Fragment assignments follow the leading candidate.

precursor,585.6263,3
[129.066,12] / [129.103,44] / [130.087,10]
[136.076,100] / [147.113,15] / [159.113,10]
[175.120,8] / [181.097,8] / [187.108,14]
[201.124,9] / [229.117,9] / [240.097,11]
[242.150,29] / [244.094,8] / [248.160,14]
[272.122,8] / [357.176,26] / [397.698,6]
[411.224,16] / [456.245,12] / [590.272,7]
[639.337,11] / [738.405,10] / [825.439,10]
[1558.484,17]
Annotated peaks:
147.113	y1
248.160	y2
411.224	y3
639.337	y5
738.405	y6
825.439	y7
242.150	b2
357.176	b3
456.245	b4
129.103	y1-H2O
130.087	y1-NH3
159.113	internal SV-CO
187.108	internal SV
201.124	internal ID-CO
229.117	internal ID
244.094	internal QD
136.076	Y immonium
Call: IQDVQQMSSVIDYTK [near certain, 99%]
Calculated monoisotopic mass: 1753.8557 Da
Precursor mass error: +0.8 ppm
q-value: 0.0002
Protein's organism: Sordaria macrospora

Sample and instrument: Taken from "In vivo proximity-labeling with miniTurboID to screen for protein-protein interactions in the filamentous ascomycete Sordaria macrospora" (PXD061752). The sample was sourced from Sordaria macrospora. Experimental condition: material: mycelium, biotin affinity-enriched proteins; medium: Biomalt maize medium. The protease used was trypsin. Recorded on Q Exactive HF. Fragment peaks have been charge-reduced to 1+ wherever their charge could be determined.